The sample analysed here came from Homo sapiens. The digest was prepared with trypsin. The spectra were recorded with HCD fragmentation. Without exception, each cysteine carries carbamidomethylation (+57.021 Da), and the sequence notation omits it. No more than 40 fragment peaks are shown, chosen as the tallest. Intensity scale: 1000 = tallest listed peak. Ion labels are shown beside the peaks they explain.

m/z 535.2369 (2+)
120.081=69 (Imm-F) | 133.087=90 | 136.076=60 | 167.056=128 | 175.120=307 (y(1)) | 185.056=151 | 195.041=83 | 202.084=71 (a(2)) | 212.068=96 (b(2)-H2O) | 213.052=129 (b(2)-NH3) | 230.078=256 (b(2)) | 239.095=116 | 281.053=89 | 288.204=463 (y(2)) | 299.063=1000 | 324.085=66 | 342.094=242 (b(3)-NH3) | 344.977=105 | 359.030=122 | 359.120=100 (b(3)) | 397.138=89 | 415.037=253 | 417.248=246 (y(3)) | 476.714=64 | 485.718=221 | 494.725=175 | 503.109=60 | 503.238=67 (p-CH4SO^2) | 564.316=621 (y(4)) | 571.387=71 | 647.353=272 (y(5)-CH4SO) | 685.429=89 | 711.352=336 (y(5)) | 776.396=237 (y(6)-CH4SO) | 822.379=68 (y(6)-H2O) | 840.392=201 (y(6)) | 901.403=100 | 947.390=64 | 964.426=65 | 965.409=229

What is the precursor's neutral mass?
That works out to 1068.459 Da: (m/z − 1.00728) × 2.

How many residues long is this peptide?
The peptide is 8 residues long.

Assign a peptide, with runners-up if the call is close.
  DNEM[Oxidation]FEIR (confidence 99%)

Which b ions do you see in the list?
b2 and b3.

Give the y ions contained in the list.
y1, y2, y3, y4, y5 and y6.